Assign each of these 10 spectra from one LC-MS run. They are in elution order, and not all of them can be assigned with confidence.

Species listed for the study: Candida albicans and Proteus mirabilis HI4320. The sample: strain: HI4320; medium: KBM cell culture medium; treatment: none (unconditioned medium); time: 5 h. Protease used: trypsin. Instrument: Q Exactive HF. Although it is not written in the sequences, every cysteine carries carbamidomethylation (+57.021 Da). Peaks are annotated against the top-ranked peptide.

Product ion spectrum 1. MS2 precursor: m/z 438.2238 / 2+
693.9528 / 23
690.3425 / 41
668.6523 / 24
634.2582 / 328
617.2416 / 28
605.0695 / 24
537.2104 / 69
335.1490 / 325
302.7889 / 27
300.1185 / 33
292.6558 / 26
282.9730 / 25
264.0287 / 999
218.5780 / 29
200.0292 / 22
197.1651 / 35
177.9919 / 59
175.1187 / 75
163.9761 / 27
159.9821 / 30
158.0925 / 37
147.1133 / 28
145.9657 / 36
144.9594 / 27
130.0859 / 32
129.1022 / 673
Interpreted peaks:
158.0925,y1-NH3
175.1187,y1
300.1185,internal PSD
335.1490,y2
537.2104,y4
617.2416,y5-NH3
634.2582,y5
Likeliest peptide: KIPSDCR
ID confidence: firm, 98%
Calculated mass: 874.4331 Da
Cleavages seen: 4 of 6
Protein's organism: Proteus mirabilis

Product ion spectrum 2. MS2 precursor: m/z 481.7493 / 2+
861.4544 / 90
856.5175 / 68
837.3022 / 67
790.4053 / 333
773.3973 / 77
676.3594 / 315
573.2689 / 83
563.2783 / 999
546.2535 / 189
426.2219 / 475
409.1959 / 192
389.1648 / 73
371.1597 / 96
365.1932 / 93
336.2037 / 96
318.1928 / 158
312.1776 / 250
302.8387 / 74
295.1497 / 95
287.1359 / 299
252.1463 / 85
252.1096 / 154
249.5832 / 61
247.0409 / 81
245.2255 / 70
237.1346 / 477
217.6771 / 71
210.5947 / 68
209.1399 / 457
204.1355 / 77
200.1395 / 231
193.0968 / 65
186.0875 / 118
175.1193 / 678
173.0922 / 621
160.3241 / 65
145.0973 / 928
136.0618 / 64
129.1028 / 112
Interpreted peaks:
145.0973,a2
173.0922,b2
175.1193,y1
186.0875,internal AN
252.1096,internal HN
287.1359,b3
295.1497,y2-NH3
312.1776,y2
365.1932,internal NIH
409.1959,y3-NH3
426.2219,y3
546.2535,y4-NH3
563.2783,y4
676.3594,y5
790.4053,y6
861.4544,y7
Likeliest peptide: TANIHNHR
ID confidence: firm, 99%
Calculated mass: 961.4842 Da
Cleavages seen: 7 of 7
Protein's organism: Proteus mirabilis

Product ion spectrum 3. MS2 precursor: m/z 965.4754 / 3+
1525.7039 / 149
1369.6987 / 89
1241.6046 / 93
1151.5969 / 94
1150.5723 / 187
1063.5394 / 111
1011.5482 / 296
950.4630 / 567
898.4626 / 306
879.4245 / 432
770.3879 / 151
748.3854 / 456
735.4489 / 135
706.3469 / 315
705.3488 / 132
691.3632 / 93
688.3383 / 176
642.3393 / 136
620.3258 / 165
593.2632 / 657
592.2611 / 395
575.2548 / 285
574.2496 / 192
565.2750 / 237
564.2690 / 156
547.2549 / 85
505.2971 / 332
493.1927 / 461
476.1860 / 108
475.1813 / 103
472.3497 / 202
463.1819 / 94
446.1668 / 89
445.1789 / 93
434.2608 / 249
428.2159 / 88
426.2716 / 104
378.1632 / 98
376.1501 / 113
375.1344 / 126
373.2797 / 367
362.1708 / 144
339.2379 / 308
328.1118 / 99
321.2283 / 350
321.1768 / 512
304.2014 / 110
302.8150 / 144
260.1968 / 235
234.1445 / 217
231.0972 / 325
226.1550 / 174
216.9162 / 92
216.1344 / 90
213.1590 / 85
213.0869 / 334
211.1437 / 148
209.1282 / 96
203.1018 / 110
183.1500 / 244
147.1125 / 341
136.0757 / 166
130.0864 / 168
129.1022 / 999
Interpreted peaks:
129.1022,y1-H2O
130.0864,y1-NH3
136.0757,immonium Y
147.1125,y1
183.1500,internal PI-CO
209.1282,b2-NH3
211.1437,internal PI
213.0869,internal DP
216.1344,y2-H2O
226.1550,b2
234.1445,y2
321.1768,y3
321.2283,b3-H2O
328.1118,internal DDP
339.2379,b3
375.1344,internal MGAD
376.1501,internal PDY
426.2716,b4
434.2608,y4
463.1819,internal PDYS
505.2971,y5
620.3258,y6
642.3393,b6
691.3632,y7
748.3854,y8
879.4245,y9
898.4626,b9
950.4630,y10
1011.5482,b10
1063.5394,y11
1150.5723,y12
1369.6987,b13
1525.7039,y15
Likeliest peptide: KPISSEGAQIKDDPDYSIAMGADALSSK
ID confidence: firm, 99%
Calculated mass: 2893.4015 Da
Cleavages seen: 19 of 27
Protein's organism: Proteus mirabilis

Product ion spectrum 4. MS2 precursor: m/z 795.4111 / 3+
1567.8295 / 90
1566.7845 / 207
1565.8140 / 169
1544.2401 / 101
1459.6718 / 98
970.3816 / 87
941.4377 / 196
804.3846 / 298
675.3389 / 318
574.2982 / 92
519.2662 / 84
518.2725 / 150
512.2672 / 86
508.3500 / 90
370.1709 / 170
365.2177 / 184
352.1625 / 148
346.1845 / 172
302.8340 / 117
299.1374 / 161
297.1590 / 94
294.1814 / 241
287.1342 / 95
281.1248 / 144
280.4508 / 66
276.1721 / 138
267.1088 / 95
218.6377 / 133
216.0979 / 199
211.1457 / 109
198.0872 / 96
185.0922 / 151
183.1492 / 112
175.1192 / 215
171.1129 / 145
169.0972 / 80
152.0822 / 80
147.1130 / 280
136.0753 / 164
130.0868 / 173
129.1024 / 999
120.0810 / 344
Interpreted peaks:
120.0810,immonium F
175.1192,y1
198.0872,b3-H2O
216.0979,b3
299.1374,b4-H2O
346.1845,y3
370.1709,b5-H2O
574.2982,y5
675.3389,y6
804.3846,y7
941.4377,y8
1565.8140,y14
Likeliest peptide: GGTTAVGFKPIATELHETVEGNR
ID confidence: good, 90%
Calculated mass: 2383.2132 Da
Cleavages seen: 8 of 22
Protein's organism: Proteus mirabilis

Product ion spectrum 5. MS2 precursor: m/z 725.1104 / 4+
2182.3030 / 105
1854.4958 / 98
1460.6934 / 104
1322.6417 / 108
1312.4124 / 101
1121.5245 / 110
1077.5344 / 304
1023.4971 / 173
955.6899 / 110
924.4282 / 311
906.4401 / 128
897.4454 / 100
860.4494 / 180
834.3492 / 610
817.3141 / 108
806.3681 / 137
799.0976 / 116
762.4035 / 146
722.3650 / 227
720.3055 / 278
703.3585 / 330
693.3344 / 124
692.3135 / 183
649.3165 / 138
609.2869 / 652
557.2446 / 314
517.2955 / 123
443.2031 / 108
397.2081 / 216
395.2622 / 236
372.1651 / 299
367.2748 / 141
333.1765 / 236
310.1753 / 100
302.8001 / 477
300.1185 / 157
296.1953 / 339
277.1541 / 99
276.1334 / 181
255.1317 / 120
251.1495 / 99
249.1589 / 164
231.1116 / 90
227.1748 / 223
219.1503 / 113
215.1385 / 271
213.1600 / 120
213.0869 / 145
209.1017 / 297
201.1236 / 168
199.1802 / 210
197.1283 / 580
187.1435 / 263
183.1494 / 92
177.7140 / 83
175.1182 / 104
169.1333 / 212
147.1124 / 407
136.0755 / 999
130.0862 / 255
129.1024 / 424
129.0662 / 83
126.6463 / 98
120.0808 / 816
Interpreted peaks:
129.1024,y1-H2O
130.0862,y1-NH3
136.0755,immonium Y
147.1124,y1
296.1953,internal PVV
300.1185,internal PDS
310.1753,y2
372.1651,b3
395.2622,internal PVVV
397.2081,y3
443.2031,b4
557.2446,b6
609.2869,y5
692.3135,a7
720.3055,b7
722.3650,y6
834.3492,b8
924.4282,y8
1023.4971,y9
Likeliest peptide: YAHAGGYNPPVVVIHGNQVSDLPDSYK
ID confidence: firm, 99%
Calculated mass: 2896.4144 Da
Cleavages seen: 12 of 26
Protein's organism: Proteus mirabilis

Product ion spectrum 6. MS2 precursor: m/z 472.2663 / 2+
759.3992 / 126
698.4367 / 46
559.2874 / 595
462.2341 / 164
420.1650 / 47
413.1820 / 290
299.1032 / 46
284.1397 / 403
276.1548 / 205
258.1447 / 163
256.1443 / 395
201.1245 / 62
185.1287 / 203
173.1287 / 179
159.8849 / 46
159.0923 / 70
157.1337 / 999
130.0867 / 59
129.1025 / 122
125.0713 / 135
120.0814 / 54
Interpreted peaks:
129.1025,y1-H2O
130.0867,y1-NH3
157.1337,a2
159.0923,immonium W
173.1287,internal IS-CO
185.1287,b2
201.1245,internal IS
256.1443,internal PW-CO
258.1447,y2-H2O
276.1548,y2
284.1397,internal PW
413.1820,internal PWE
462.2341,y3
559.2874,y4
759.3992,y6
Likeliest peptide: AISLPWEK
ID confidence: firm, 99%
Calculated mass: 942.5175 Da
Cleavages seen: 4 of 7
Protein's organism: Proteus mirabilis

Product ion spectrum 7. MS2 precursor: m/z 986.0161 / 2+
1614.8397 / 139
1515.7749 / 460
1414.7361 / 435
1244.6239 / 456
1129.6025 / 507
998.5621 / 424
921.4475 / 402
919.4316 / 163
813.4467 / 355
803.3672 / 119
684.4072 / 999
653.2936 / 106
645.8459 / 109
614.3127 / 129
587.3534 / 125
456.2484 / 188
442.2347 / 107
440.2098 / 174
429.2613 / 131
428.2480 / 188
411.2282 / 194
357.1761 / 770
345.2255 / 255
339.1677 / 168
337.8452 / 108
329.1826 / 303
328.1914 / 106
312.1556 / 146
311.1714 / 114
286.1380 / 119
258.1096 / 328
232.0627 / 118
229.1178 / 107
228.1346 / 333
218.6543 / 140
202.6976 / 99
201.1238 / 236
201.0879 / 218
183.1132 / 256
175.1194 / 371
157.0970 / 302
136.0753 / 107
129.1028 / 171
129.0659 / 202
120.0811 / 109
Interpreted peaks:
129.0659,internal GA
129.1028,a2
157.0970,b2
175.1194,y1
183.1132,internal VT-H2O
201.0879,internal AE
201.1238,internal VT
228.1346,b3
229.1178,internal EV
258.1096,internal GAE
286.1380,internal GLD
329.1826,a4
339.1677,b4-H2O
345.2255,y3
357.1761,b4
428.2480,a5
456.2484,b5
587.3534,y5
614.3127,b7
684.4072,y6
813.4467,y7
998.5621,y9
1129.6025,y10
1244.6239,y11
1414.7361,y13
1515.7749,y14
1614.8397,y15
Likeliest peptide: VGAEVTGLDMGKEPLEVAR
ID confidence: firm, 99%
Calculated mass: 1970.0143 Da
Cleavages seen: 14 of 18
Protein's organism: Proteus mirabilis

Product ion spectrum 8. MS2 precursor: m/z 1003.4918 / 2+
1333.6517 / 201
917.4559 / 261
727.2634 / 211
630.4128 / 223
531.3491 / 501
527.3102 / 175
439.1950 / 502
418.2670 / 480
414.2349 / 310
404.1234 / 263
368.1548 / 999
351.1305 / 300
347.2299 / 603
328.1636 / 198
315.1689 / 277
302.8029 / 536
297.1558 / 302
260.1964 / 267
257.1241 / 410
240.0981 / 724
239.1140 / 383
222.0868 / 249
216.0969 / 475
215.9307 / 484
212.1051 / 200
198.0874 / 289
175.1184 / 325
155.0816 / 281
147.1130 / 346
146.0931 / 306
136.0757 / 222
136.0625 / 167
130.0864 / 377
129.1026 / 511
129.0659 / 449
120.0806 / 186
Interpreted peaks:
120.0806,immonium F
129.1026,y1-H2O
130.0864,y1-NH3
147.1130,y1
239.1140,b2-H2O
240.0981,b2-NH3
257.1241,b2
260.1964,y2
328.1636,internal QQA
347.2299,y3
368.1548,b3-NH3
404.1234,internal QCD
418.2670,y4
439.1950,b4-NH3
531.3491,y5
630.4128,y6
Likeliest peptide: QQQAQCDQFNQVLASLK
ID confidence: good, 90%
Calculated mass: 2004.9687 Da
Cleavages seen: 7 of 16
Protein's organism: Proteus mirabilis

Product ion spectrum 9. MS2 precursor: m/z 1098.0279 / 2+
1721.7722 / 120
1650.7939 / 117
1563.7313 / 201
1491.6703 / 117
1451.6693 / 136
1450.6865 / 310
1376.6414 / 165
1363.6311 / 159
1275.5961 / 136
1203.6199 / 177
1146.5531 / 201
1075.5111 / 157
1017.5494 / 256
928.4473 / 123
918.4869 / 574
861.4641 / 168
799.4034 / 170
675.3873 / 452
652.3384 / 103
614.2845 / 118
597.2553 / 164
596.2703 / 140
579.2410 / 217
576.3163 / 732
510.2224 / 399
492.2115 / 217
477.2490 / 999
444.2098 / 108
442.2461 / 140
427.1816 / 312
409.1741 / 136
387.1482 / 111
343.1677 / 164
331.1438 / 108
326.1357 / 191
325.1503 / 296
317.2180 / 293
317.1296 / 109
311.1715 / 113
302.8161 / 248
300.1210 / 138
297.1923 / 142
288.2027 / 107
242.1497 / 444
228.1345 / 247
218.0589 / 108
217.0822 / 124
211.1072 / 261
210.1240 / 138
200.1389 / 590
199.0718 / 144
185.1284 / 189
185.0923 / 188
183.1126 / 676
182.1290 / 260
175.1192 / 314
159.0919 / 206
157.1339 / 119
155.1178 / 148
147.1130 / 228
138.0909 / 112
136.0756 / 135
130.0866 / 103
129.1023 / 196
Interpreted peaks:
129.1023,y1-H2O
130.0866,y1-NH3
147.1130,y1
159.0919,immonium W
199.0718,internal DT-H2O
200.1389,a2
210.1240,b2-H2O
211.1072,b2-NH3
217.0822,internal DT
218.0589,internal CG
228.1345,b2
317.1296,internal VCG
317.2180,y3
325.1503,b3-H2O
326.1357,b3-NH3
331.1438,internal CGI
427.1816,b4-NH3
442.2461,internal VGWV
444.2098,b4
477.2490,y4
576.3163,y5
614.2845,b6-H2O
675.3873,y6
861.4641,y7
918.4869,y8
1017.5494,y9
1203.6199,y11
1450.6865,y13
1650.7939,y15
Likeliest peptide: QVDTTSLSCGEVGWVVCGIK
ID confidence: firm, 99%
Calculated mass: 2194.0398 Da
Cleavages seen: 13 of 19
Protein's organism: Proteus mirabilis

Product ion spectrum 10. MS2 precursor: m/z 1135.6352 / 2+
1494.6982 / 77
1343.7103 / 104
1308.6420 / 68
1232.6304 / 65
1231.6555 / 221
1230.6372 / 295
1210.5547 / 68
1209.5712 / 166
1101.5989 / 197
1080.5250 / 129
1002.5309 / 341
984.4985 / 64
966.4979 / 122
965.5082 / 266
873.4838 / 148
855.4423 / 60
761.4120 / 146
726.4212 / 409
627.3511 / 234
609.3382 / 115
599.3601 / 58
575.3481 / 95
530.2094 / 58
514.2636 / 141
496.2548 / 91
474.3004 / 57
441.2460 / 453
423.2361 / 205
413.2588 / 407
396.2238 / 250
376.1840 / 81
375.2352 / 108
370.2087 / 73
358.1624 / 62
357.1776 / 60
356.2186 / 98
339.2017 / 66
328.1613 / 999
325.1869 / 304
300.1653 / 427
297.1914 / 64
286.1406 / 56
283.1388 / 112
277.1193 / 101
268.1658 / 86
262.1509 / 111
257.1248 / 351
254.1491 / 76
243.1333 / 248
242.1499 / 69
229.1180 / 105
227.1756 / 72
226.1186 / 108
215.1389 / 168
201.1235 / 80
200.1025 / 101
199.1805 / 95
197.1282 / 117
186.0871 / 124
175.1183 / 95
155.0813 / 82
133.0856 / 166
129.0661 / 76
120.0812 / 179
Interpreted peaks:
120.0812,immonium F
129.0661,b2
186.0871,b3
200.1025,internal AGA
227.1756,y2-H2O
257.1248,b4
300.1653,a5
328.1613,b5
356.2186,y3-H2O
358.1624,internal EVE
376.1840,internal VFE
423.2361,b6-H2O
441.2460,b6
514.2636,internal PPFAT
627.3511,internal PPFATL
Likeliest peptide: GAGAAIPPFATLVFEVELLEIL
ID confidence: tentative, 60%